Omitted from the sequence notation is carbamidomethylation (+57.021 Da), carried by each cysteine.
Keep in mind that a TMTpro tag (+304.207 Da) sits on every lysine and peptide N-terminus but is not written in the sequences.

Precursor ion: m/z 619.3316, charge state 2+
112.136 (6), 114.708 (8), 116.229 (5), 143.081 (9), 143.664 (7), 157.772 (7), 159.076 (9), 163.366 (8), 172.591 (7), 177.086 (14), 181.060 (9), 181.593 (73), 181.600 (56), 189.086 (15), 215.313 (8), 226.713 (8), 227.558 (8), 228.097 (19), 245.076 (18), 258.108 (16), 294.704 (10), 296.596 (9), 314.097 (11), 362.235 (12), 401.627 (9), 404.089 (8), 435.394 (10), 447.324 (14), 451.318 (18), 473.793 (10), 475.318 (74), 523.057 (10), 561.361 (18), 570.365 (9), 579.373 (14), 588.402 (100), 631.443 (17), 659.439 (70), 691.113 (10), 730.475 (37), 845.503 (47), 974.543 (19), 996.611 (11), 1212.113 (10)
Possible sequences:
1. GILAADESTG: 99%
PTMs: only the fixed ones
Elemental formula: C46[13C]7H89N11[15N]2O20
Calculated mass: 1236.6522 Da
Precursor error: -2.9 ppm
Intensity explained: 54%
Bonds covered: 8 of 9
Peptide ends: one end was not made by the enzyme
Assignments: internal-AA at 143.08; y2-H2O at 159.08; y2 at 177.09; internal-ST at 189.09; internal-DE at 245.08; internal-AAD at 258.11; b1 at 362.24; a2 at 447.32; b2 at 475.32; b3 at 588.40; a4 at 631.44; b4 at 659.44; b5 at 730.48; b6 at 845.50; b7 at 974.54

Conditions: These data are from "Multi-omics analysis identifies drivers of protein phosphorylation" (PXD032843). Origin (species): Mus musculus. The sample: strain: Collaborative Cross strains (mixed in multiplex); material: heart; treatment: fasted 6 hours; extract: Fe-NTA phosphopeptide enrichment; multiplexed samples: male and female mice of 58 Collaborative Cross strains plus pooled reference. The enzyme used for digestion was trypsin. Fragmented using HCD.